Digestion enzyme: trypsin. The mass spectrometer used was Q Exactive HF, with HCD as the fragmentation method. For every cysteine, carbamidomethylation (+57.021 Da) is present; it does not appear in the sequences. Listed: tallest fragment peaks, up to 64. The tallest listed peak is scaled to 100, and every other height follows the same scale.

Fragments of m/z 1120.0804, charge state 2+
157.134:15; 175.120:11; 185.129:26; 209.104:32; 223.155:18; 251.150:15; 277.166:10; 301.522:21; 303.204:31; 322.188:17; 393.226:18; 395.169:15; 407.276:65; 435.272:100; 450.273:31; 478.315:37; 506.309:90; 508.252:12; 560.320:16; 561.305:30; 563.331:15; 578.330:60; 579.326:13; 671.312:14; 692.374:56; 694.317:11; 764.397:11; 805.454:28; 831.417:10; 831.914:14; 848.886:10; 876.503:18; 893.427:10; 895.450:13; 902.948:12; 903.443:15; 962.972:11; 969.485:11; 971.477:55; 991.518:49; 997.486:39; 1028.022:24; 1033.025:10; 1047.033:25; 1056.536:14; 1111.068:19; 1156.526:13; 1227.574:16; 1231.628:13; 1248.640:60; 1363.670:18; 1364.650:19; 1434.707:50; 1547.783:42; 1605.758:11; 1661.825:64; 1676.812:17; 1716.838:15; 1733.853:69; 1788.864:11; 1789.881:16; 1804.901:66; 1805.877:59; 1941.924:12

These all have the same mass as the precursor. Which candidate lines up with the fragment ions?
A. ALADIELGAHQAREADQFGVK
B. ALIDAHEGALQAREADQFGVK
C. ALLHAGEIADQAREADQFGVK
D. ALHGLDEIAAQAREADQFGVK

C, i.e. ALLHAGEIADQAREADQFGVK. Matches (b and y ions) = 15 for A, 17 for B, 30 for C and 16 for D.

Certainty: confident, 99%
Matched peaks:
y3	303.20
y4	450.27
y5	578.33
y7	764.40
y8	893.43
y11	1248.64
y12	1363.67
y13	1434.71
y14	1547.78
y15	1676.81
y16	1733.85
y17	1804.90
y17^2	902.95
y18	1941.92
y18^2	971.48
y19^2	1028.02
b2	185.13
b4	435.27
b5	506.31
b6	563.33
b7	692.37
b8	805.45
b9	876.50
b10	991.52
b16	1661.83
b16^2	831.42
b17	1789.88
b17^2	895.45
b19^2	997.49
b20^2	1047.03
y5-17	561.31
y11-17	1231.63
y16-17	1716.84
y18-17^2	962.97
a2	157.13
a4	407.28
a5	478.32
precursor-18^2	1111.07
internal HA	209.10
internal LH-28	223.16
internal LH	251.15
internal LHA	322.19
internal HAGE	395.17
b16^2+i	831.91
y17^2+i	903.44